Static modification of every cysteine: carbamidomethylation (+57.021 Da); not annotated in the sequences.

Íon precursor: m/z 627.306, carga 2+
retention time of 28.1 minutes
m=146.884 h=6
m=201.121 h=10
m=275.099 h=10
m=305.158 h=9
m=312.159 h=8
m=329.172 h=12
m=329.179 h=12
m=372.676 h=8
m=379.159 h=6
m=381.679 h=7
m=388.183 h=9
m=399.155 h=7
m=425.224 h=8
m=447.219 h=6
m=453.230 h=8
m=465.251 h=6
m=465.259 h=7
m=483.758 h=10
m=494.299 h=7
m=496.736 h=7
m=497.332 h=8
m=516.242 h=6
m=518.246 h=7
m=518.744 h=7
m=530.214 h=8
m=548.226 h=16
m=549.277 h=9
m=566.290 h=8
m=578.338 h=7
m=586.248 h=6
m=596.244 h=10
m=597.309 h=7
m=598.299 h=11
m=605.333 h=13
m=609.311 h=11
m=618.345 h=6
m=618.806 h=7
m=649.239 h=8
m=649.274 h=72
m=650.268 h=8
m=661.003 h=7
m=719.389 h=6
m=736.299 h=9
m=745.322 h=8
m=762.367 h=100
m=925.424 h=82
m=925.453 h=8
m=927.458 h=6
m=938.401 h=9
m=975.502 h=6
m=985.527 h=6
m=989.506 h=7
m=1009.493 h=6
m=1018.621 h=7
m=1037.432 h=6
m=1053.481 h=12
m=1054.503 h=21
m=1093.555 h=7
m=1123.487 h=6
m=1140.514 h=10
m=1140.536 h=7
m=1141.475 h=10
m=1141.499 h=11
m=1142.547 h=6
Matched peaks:
- y4+, 548.226
- y5+ +T, 649.274
- y6+ +L, 762.367
- y6++, 381.679
- y7+ +Y, 925.424
- y8+ +Q, 1053.481
- y9+ +S, 1140.514
- b2+ +IS, 201.121
- b3+ +Q, 329.179
- b5+ +YL, 605.333
- y4-H2O+, 530.214
- y6-NH3+, 745.322
- y6-H2O++, 372.676
- y8-H2O++, 518.246
- y9-NH3+, 1123.487
- b3-NH3+, 312.159
- internal-SQY, 379.159
- y8-H2O++ iso1, 518.744
Potential peptides:
1. ISQYLTDEER | 99%
Mods: none
Elemental formula: C53H84N14O21
Matched intensity: 52%
Bond coverage: 6 of 9
Organism: Candidatus Lokiarchaeum
Precursor neutral mass: 1252.597 Da

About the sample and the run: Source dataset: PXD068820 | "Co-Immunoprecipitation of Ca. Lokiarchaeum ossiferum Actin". Sample source (organism): Candidatus Lokiarchaeum ossiferum. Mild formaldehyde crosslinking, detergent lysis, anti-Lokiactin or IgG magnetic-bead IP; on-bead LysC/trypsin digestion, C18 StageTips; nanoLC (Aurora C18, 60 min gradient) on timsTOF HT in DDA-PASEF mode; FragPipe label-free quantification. Conditions of this sample: material: formaldehyde-crosslinked cell lysate; treatment: anti-Lokiactin antibody pull-down; extract: immunoprecipitation, on-bead digest. Enzyme used for proteolysis: trypsin. The instrument in this experiment was timsTOF HT.